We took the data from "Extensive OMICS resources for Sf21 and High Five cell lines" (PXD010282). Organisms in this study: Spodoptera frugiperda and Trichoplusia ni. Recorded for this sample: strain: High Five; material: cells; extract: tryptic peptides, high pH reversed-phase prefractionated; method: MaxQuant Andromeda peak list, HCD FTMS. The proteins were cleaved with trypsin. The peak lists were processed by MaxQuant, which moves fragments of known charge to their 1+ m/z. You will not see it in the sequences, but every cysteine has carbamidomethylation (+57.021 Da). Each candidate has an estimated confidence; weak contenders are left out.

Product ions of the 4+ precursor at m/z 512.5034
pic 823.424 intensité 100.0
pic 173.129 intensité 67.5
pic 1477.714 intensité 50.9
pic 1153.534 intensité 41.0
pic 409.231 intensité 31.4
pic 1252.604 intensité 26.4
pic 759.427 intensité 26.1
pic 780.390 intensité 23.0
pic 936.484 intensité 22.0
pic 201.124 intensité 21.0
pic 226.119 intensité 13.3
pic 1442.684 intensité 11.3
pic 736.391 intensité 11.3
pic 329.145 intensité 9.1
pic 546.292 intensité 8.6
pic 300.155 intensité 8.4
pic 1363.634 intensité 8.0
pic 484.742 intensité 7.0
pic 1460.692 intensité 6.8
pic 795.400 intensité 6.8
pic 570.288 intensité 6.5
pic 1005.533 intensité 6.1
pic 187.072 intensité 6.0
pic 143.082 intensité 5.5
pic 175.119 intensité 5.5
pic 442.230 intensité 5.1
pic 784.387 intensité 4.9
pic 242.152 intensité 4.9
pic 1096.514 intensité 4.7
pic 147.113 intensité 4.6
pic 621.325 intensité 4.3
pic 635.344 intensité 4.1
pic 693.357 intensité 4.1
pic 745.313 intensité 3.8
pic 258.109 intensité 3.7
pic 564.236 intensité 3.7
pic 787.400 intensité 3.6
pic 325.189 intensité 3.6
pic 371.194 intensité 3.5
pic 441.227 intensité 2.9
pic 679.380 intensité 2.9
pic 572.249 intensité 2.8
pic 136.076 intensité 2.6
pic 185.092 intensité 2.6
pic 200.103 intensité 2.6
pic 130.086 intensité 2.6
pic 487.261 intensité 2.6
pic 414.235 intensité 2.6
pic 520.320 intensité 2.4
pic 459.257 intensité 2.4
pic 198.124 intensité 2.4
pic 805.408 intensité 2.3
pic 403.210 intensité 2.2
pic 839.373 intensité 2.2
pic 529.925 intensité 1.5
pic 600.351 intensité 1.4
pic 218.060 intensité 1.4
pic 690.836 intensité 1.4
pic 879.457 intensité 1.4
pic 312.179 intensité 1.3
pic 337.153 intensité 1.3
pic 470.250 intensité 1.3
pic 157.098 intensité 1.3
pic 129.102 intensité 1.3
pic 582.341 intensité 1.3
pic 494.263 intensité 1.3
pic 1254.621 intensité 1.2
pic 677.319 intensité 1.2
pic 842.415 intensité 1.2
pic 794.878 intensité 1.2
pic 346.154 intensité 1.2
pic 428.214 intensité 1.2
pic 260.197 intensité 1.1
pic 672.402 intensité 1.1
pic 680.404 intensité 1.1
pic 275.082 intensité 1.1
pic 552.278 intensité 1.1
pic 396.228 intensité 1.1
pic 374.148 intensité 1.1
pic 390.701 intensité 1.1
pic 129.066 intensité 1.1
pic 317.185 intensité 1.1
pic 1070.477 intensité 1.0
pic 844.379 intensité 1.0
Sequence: AAGELQPQVGCGVSFHPHR
Estimated confidence: 99%
Calculated mass: 2045.9854 Da
Cleavages seen: 17 of 18
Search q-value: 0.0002
Protein: Phosphotriesterase-related protein (LOC113498045, A0A7E5VZM3)
Location: 186-204
Species: Trichoplusia ni
Order not fixed by the main ion series: none
Interpreted peaks:
mz,ion
175.119,y1
312.179,y2
409.231,y3
546.292,y4
693.357,y5
780.390,y6
390.701,y6^2+
879.457,y7
936.484,y8
1096.514,y9
1153.534,y10
1252.604,y11
690.836,y12^2+
1477.714,y13
143.082,b2
200.103,b3
329.145,b4
442.230,b5
570.288,b6
795.400,b8
1363.634,y12-NH3
1460.692,y13-NH3
794.878,y14-NH3^2+
552.278,b6-H2O
414.235,a5
129.066,int. AG
129.102,int. VG-CO
157.098,int. VG
187.072,int. GE
198.124,int. QP-CO
218.060,int. GC
226.119,int. QP
242.152,int. LQ
258.109,int. AGE
275.082,int. GCG
300.155,int. GEL
325.189,int. PQV
371.194,int. ELQ
374.148,int. VGCG
428.214,int. GELQ